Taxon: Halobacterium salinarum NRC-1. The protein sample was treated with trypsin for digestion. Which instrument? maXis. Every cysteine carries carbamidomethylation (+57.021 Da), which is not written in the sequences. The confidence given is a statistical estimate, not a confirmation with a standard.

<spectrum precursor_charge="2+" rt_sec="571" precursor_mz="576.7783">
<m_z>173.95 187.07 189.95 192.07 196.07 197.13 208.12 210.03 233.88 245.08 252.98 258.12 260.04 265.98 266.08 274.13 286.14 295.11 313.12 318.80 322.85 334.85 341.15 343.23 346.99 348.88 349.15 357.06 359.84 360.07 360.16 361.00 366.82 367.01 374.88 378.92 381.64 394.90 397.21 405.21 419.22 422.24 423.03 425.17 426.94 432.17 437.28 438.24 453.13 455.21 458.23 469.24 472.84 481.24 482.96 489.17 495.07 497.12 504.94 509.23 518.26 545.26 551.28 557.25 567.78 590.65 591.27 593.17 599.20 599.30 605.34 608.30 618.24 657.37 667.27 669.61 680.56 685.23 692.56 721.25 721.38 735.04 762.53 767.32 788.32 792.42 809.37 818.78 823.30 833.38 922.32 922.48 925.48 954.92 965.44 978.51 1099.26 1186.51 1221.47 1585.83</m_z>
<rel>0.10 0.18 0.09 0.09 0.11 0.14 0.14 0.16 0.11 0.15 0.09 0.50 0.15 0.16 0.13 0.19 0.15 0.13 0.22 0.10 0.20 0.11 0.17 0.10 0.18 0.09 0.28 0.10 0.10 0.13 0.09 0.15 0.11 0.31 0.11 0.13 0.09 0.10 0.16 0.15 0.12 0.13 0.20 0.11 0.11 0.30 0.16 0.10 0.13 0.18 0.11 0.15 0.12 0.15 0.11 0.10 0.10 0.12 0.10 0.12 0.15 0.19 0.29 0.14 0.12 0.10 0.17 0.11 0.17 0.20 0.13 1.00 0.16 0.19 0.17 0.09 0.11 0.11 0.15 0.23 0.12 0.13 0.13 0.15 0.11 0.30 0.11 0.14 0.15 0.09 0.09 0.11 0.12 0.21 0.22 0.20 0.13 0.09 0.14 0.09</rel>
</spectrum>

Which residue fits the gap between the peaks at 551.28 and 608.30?
The residue mass of glycine (G) is 57.02, which matches the gap of 57.02.

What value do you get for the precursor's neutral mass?
The value is 1151.542 Da, the product of (m/z − 1.00728) and 2.

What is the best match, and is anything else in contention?
SSGEAIGEFQK (confidence 0.99)

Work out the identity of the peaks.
{"y5": 608.30, "b5": 432.17, "y7": 792.42, "y4": 551.28, "b6": 545.26, "y5-17": 591.27, "y3-17": 405.21, "y9-17(2+)": 481.24, "y3": 422.24, "prec-18(2+)": 567.78, "y6": 721.38}

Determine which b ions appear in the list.
b5 and b6.

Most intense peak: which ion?
The peak at m/z 608.30 is y5: the last 5 residues (GEFQK), charge 1+.

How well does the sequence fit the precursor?
Calculated m/z 576.7802 implies an error of -3.3 ppm.

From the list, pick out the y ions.
y3, y4, y5, y6 and y7.